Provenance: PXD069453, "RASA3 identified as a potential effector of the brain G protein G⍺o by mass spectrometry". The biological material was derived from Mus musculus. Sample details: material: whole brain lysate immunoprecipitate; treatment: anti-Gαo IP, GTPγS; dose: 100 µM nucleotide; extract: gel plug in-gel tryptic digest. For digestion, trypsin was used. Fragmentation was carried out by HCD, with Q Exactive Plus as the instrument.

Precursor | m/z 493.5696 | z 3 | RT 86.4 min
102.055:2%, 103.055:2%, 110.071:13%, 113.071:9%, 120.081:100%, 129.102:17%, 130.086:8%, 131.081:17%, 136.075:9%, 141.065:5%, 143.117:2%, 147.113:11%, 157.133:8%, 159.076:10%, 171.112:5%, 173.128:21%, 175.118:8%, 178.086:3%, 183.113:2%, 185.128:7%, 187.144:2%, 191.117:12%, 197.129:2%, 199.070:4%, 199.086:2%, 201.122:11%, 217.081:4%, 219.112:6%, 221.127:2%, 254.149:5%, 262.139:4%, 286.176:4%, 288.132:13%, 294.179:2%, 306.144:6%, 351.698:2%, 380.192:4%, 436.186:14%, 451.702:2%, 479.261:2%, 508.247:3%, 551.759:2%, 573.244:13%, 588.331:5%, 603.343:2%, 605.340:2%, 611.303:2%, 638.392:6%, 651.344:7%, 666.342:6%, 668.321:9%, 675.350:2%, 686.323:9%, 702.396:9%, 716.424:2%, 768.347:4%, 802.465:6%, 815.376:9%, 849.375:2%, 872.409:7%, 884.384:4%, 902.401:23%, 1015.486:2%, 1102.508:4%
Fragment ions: 147.113 [y1] | 262.139 [y2] | 436.186 [y3] | 573.244 [y4] | 686.323 [y5] | 815.376 [y6] | 902.401 [y7] | 451.702 [y7^2+] | 1015.486 [y8] | 508.247 [y8^2+] | 1102.508 [y9] | 551.759 [y9^2+] | 159.076 [b2] | 306.144 [b3] | 129.102 [y1-H2O] | 130.086 [y1-NH3] | 668.321 [y5-H2O] | 884.384 [y7-H2O] | 141.065 [b2-H2O] | 288.132 [b3-H2O] | 131.081 [a2] | 173.128 [internal-SL-CO] | 183.113 [internal-SL-H2O] | 191.117 [internal-FA-CO] | 199.070 [internal-SE-H2O] | 201.122 [internal-SL] | 217.081 [internal-SE] | 219.112 [internal-FA] | 380.192 [internal-ELH] | 102.055 [imm(E)] | 110.071 [imm(H)] | 120.081 [imm(F)]
Best hit: GTFASLSELHC(+71.04)DK [90%]
Modified residues: propionamide on C11
Molecular formula: C63H99N17O22S
Calculated mass: 1477.6871 Da
Share of listed intensity explained: 72%
Cleavages seen: 11 of 12
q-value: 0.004